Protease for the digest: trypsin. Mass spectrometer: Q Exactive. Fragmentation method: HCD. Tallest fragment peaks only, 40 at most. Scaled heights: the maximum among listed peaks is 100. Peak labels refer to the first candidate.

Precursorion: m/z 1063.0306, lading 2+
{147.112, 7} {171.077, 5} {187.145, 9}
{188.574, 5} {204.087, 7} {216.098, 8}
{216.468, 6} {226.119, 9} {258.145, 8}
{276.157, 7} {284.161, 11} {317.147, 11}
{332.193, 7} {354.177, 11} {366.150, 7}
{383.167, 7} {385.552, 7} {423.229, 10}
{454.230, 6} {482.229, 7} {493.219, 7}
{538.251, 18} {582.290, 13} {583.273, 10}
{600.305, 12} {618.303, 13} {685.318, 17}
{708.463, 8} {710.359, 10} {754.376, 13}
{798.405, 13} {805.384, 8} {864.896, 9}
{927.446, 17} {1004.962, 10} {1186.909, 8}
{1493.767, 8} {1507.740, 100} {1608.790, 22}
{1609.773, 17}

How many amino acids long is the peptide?
Residue count: 18.

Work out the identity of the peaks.
- y1, 147.112
- int SQ, 216.098
- int PQ, 226.119
- y2-H2O, 258.145
- y2, 276.157
- b3-H2O, 284.161
- int TSQ, 317.147
- int PQQ, 354.177
- y3, 423.229
- y4, 538.251
- b6-H2O, 600.305
- b6, 618.303
- y5, 685.318
- y12++, 754.376
- y6, 798.405
- y7, 927.446
- y12, 1507.740
- y13, 1608.790

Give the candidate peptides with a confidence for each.
LSTSQTPQQQVELFDFEK [99%]

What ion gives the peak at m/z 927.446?
The ion at m/z 927.446 is y7, corresponding to the last 7 residues (ELFDFEK), charge 1+.